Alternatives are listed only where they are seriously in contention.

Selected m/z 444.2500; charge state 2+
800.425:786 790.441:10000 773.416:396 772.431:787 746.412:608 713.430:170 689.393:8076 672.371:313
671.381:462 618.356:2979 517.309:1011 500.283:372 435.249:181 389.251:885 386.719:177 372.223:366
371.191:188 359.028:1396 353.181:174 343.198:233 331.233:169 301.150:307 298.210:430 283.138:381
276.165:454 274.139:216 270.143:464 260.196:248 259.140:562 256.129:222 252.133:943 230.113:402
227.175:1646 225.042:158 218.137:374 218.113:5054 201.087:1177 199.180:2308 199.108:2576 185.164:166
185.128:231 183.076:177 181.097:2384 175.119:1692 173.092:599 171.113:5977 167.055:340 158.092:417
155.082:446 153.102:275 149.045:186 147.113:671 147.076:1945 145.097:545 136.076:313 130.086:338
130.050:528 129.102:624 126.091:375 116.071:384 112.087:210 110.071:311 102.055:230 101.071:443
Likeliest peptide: PTATQLTR (99%)
PTMs: none
Cleavages seen: 7 of 7
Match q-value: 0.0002
Protein: Mitochondrial glutamate carrier 1 (SLC25A22, Q9H936)
Residues: 168-175
Order not shown by the fragments: none
Assignments: {"790.441": "y7", "689.393": "y6", "171.113": "a2", "618.356": "y5", "199.108": "b2", "181.097": "b2-H2O", "175.119": "y1", "517.309": "y4", "252.133": "b3-H2O", "389.251": "y3", "772.431": "y7-H2O", "173.092": "internal TA", "259.140": "y2-NH3", "145.097": "internal TA-CO", "270.143": "b3", "671.381": "y6-H2O", "276.165": "y2", "155.082": "internal TA-H2O", "101.071": "imm(Q)", "158.092": "y1-NH3", "230.113": "internal TQ", "773.416": "y7-NH3", "283.138": "internal ATQ-H2O", "500.283": "y4-NH3", "372.223": "y3-NH3", "672.371": "y6-NH3", "301.150": "internal ATQ", "343.198": "a4", "256.129": "internal TAT-H2O", "274.139": "internal TAT", "112.087": "imm(R-NH3)", "371.191": "b4", "435.249": "precursor-H2O++", "386.719": "y7-H2O++", "353.181": "b4-H2O"}

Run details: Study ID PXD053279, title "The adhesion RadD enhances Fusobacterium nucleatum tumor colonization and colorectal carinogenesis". The sample derives from Homo sapiens. Experimental condition: strain: HCT116 (prey membrane proteins); material: streptavidin pull-down eluate; genotype: radD deletion F. nucleatum bait; treatment: bait: biotinylated F. nucleatum membrane proteins. Peptides were produced with trypsin as the protease. Run on Q Exactive HF, fragmented with HCD.